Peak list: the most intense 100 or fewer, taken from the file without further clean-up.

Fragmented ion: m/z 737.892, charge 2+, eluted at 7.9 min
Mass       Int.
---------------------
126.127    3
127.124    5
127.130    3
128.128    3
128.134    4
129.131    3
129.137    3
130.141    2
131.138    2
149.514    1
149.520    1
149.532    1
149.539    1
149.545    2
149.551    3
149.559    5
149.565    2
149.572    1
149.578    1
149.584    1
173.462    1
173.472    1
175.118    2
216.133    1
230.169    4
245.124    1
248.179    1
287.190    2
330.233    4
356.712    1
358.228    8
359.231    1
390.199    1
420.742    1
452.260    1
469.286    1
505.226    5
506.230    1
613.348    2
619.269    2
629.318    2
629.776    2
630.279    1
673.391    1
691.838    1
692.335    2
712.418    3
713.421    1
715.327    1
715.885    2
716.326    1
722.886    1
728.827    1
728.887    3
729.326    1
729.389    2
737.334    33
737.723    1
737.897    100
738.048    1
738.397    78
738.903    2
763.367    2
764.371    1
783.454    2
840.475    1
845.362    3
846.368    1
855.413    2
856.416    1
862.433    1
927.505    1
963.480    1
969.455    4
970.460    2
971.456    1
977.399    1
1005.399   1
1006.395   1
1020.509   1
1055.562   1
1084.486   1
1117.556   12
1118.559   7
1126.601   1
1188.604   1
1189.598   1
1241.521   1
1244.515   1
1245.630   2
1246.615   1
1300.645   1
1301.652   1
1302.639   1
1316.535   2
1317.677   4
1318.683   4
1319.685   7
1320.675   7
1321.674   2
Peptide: (+229.16)-GAPGTVAGSQASSR
Conf.: 0.99
Formula: C57[13C]4H104N19[15N]O22; Bonds covered: 12 of 13; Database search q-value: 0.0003; Stretches of unproven order: none
Annotation: reporter (126.127), reporter (127.124), reporter (127.130), reporter (128.128), reporter (128.134), reporter (129.131), reporter (129.137), reporter (130.141), reporter (131.138), y1 (175.118), whole tag (230.169), y2-NH3 (245.124), b1 (287.190), a2 (330.233), b2 (358.228), b2 isotope (359.231), b5 (613.348), y7 (692.335), b6 (712.418), b6 isotope (713.421), prec-H2O++ (728.887), prec-H2O++ isotope (729.389), prec++ (737.897), prec++ isotope (738.397), prec++ 2nd isotope (738.903), y8 (763.367), y8 isotope (764.371), b7 (783.454), b8 (840.475), y9 (862.433), b9 (927.505), y10 (963.480), y11 (1020.509), b10 (1055.562), y12 (1117.556), y12 isotope (1118.559), b11 (1126.601), y13 (1188.604), y13 isotope (1189.598)

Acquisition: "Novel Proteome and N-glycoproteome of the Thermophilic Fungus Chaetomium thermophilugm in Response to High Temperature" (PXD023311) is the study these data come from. Taxonomy: Thermochaetoides thermophila. Recorded for this sample: strain: CGMCC 3.17990; material: mycelium; medium: CCM medium; time: 3 days growth; temperature: 30, 50 and 55 °C mixed in one TMT set; fraction: 8. Enzymatic digestion was performed using trypsin. Setup: Q Exactive Plus, HCD.